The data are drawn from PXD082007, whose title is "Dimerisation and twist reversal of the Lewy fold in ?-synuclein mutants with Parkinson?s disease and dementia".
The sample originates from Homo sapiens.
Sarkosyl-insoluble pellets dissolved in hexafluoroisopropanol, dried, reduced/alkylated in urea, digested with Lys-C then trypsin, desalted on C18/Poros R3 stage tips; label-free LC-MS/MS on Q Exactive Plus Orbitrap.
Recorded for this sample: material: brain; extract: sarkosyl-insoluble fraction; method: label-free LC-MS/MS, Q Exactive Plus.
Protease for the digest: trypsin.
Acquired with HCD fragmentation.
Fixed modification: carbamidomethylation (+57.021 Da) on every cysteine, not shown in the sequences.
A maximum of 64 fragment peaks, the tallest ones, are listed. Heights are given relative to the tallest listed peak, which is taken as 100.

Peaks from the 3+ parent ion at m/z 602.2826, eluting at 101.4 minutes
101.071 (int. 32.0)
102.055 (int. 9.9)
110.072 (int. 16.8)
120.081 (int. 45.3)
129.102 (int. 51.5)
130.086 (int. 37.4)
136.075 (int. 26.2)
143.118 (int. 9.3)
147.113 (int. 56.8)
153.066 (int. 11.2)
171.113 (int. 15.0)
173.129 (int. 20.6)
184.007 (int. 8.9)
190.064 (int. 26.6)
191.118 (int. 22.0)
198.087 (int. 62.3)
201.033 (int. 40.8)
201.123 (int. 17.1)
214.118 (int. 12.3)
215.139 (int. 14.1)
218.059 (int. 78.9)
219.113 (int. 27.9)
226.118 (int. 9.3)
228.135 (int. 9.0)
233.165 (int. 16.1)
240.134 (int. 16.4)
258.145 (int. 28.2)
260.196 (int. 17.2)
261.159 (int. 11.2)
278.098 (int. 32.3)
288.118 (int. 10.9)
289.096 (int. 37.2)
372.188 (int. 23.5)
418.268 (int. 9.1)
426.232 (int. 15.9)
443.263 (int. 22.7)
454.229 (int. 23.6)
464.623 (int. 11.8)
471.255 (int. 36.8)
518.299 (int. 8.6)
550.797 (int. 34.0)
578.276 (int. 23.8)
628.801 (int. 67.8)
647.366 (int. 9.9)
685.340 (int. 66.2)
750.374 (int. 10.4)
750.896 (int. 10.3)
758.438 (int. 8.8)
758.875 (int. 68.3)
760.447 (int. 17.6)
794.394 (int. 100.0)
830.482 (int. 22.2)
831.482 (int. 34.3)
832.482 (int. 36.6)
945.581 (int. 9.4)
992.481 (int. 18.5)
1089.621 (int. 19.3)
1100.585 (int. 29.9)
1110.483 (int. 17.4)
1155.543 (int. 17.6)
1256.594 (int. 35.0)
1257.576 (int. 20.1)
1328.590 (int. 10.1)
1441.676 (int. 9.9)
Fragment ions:
102.055  immonium E
120.081  immonium F
129.102  y1-H2O
130.086  y1-NH3
136.075  immonium Y
147.113  y1
190.064  a2
191.118  internal-AF-CO
201.123  y4-NH3++
215.139  internal-LT
218.059  b2
219.113  internal-AF
233.165  internal-FL-CO
260.196  y2
261.159  internal-FL
288.118  internal-ESA
289.096  b3
418.268  y4
578.276  y9++
628.801  y10++
685.340  y11++
758.875  y12++
794.394  y13++
992.481  y8
1155.543  y9
1256.594  y10
Hits: {"GCAFLTYCERESALK": 0.99}
Elemental formula: C77H121N21O25S2 | Calculated mass: 1803.8284 Da | Share of listed intensity explained: 54% | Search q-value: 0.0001 | From protein: CUGBP Elav-like family member 4 (CELF4, Q9BZC1) | Residues: 96-110 | Organism: Homo sapiens | Measured neutral mass: 1803.826 Da